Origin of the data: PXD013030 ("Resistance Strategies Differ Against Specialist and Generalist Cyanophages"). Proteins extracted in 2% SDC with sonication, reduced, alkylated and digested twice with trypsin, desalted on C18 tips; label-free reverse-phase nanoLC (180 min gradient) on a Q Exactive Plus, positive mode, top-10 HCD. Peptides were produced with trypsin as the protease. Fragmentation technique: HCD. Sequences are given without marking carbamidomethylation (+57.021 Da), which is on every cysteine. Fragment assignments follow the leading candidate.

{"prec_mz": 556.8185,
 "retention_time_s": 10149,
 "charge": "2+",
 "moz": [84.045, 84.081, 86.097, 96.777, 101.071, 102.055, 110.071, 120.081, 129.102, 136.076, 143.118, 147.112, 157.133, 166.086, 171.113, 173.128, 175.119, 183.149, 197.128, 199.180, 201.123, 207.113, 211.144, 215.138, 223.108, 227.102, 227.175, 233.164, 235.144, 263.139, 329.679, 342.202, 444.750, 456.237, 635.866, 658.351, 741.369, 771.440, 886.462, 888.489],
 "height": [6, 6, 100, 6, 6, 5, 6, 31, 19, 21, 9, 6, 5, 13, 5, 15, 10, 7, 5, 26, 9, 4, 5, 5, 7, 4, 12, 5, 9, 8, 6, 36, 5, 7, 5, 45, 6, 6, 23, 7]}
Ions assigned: 175.12 y1, 658.35 y6, 329.68 y6 2+, 771.44 y7, 886.46 y8, 227.18 b2, 342.20 b3, 199.18 a2, 173.13 int. LS-CO, 183.15 int. LP-CO, 201.12 int. LS, 211.14 int. LP, 227.10 int. PE, 84.05 imm. E-H2O, 86.10 imm. L/I, 102.06 imm. E
Possible peptides:
1. LLDLPELSGR | moderate, 70%